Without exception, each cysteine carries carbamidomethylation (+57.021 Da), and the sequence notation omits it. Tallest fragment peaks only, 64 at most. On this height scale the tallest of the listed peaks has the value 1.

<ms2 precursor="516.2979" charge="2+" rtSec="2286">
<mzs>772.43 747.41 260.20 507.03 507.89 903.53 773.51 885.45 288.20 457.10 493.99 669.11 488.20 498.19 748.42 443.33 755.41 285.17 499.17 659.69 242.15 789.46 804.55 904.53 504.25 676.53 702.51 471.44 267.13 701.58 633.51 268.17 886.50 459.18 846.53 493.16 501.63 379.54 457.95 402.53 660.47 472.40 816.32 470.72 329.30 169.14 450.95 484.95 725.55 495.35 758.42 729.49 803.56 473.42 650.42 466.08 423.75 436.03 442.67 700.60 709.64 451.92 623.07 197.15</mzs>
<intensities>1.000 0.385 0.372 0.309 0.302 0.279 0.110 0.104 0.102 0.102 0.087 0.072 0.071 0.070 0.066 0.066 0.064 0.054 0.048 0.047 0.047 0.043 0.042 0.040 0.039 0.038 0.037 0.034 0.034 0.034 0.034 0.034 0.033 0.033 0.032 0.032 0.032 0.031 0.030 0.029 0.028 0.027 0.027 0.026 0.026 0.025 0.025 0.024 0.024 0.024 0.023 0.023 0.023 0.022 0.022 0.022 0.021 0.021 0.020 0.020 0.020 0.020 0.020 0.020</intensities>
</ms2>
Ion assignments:
mz,ion
260.20,y2 +LK
650.42,y5 +QFD
747.41,y6 +P
846.53,y7 +V
903.53,y8 +G
285.17,b3 +KGV
772.43,b7
885.45,b8 +L
242.15,y2-H2O
504.25,y4-H2O
729.49,y6-H2O
169.14,b2-NH3
267.13,b3-H2O
755.41,b7-NH3
507.03,prec-H2O²⁺
748.42,y6 M+1
773.51,b7 M+1
904.53,y8 M+1
Sequence: KGVPQFDLK
Confidence in the match: confident, 99%
PTMs: none
Molecular formula: C48H78N12O13
Precursor error: +0.1 ppm
Matched intensity: 60%
Bond coverage: 6 of 8
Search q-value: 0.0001
Neutral mass: 1030.581 Da

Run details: Organism of origin: Staphylococcus aureus subsp. aureus str. Newman. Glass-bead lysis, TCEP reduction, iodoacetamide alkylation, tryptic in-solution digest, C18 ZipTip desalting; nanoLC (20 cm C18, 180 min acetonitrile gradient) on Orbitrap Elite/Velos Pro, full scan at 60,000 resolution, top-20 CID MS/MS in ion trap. Sample details: strain: Newman; material: cells; medium: chemically defined medium without methionine; treatment: methionine addition after methionine deprivation; dose: 10 mM methionine; time: 240 min after methionine addition; method: Orbitrap Elite, label-free. The digesting enzyme was trypsin. MS/MS fragmentation: CID. Fragment m/z values are accurate only to about 0.5.